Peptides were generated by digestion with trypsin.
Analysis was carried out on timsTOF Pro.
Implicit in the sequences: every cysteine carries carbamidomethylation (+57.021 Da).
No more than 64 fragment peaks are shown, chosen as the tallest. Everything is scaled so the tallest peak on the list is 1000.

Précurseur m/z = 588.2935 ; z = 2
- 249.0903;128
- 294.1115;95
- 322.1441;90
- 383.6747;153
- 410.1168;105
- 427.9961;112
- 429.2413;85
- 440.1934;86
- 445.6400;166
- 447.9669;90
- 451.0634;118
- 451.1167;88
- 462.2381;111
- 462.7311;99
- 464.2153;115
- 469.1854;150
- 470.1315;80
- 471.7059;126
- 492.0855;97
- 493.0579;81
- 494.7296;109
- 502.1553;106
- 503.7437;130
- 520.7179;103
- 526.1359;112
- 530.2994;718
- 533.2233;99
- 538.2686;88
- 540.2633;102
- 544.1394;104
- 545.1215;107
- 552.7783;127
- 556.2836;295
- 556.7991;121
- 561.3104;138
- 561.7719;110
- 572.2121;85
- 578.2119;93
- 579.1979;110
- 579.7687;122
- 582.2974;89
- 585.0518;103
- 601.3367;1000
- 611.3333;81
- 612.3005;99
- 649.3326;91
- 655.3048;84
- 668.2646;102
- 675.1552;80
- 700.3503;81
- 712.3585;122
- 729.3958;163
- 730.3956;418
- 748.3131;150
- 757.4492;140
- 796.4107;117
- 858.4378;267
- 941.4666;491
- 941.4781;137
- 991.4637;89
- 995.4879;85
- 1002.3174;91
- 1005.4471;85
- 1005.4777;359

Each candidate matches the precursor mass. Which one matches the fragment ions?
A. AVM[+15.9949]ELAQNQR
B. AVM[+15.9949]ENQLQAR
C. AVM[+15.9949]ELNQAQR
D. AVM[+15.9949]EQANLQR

D, that is, AVM[+15.9949]EQANLQR.

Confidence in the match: 99%
Identified fragments:
y5: 601.3367
y4: 530.2994
y8: 1005.4777
y7: 858.4378
y6: 729.3958
y8-CH4SO: 941.4781
y9 2+: 552.7783
p-NH3 2+: 579.7687
y6-NH3: 712.3585
y8-NH3 2+: 494.7296